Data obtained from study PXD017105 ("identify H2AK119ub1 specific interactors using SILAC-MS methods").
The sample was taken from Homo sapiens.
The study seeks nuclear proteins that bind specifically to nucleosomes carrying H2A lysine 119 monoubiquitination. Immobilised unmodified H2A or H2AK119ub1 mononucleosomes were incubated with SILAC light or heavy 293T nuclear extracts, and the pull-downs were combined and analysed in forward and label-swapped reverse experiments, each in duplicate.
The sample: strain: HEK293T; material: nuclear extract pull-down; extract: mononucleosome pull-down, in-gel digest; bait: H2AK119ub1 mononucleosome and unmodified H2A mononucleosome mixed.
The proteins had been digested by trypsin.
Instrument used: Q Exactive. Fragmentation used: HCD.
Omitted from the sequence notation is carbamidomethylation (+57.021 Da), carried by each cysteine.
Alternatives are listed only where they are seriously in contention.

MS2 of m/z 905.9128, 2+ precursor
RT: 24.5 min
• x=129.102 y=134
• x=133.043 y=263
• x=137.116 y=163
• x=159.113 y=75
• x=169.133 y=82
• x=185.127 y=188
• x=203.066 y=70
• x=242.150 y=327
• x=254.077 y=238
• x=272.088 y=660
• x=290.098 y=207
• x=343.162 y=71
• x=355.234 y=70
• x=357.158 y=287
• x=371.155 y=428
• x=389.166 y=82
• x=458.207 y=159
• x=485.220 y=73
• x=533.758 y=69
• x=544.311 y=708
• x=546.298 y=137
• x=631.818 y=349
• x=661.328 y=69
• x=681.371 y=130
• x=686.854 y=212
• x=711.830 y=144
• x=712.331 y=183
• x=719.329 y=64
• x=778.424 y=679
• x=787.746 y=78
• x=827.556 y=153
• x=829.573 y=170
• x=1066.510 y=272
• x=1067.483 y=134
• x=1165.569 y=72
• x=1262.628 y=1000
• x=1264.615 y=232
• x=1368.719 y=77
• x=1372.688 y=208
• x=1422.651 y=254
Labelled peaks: {"y1": 185.127, "y4": 544.311, "y5": 681.371, "y6": 778.424, "y8": 1066.510, "y8(2+)": 533.758, "y9": 1165.569, "y10": 1262.628, "y10(2+)": 631.818, "y11": 1422.651, "y11(2+)": 711.830, "b2": 203.066, "b3": 290.098, "b4": 389.166, "b3-18": 272.088, "b4-18": 371.155, "internal-VCP": 357.158, "internal-PVCQ": 485.220, "internal-PVCQPH": 719.329, "C(cam) immonium": 133.043, "y11(2+) iso1": 712.331}
Suggested sequence: DSSVCPVCQPHPVYR[Label:13C(6)15N(4)]
Certainty: secure
Also possible: none in contention
PTMs: a heavy SILAC label on R15; Chemical formula: C70[13C]6H117N19[15N]4O24S2; Monoisotopic mass: 1809.8166 Da; Matched intensity: 69%; Bond coverage: 10 of 14; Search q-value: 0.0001; Protein: DNA topoisomerase 3-alpha (TOP3A, Q13472); Protein positions: 701-715; Neutral mass: 1809.811 Da; Residues whose order the peaks leave open: D1-S2, C8-Q9, P12-Y14